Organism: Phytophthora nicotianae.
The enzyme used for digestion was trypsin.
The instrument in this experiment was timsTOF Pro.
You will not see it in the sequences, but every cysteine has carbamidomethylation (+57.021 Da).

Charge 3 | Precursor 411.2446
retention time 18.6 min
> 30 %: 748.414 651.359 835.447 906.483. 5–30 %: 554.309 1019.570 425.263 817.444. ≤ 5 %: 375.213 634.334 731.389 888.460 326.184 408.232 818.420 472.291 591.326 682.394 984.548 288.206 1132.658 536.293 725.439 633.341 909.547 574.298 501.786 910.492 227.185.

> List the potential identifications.
VLLASPPEHLR 0.99

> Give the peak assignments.
288.206 -> y2; 326.184 -> y5(2+); 408.232 -> y3-NH3; 425.263 -> y3; 536.293 -> y4-H2O; 554.309 -> y4; 574.298 -> int. PPEHL; 634.334 -> y5-NH3; 651.359 -> y5; 731.389 -> y6-NH3; 748.414 -> y6; 817.444 -> y7-H2O; 818.420 -> y7-NH3; 835.447 -> y7; 906.483 -> y8; 1019.570 -> y9; 1132.658 -> y10

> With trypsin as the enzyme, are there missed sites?
No site was missed.

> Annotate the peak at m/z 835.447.
You are looking at y7 at m/z 835.447, which corresponds to the last 7 residues (SPPEHLR), charge 1+.

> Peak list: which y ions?
y2, y3, y4, y5, y6, y7, y8, y9 and y10.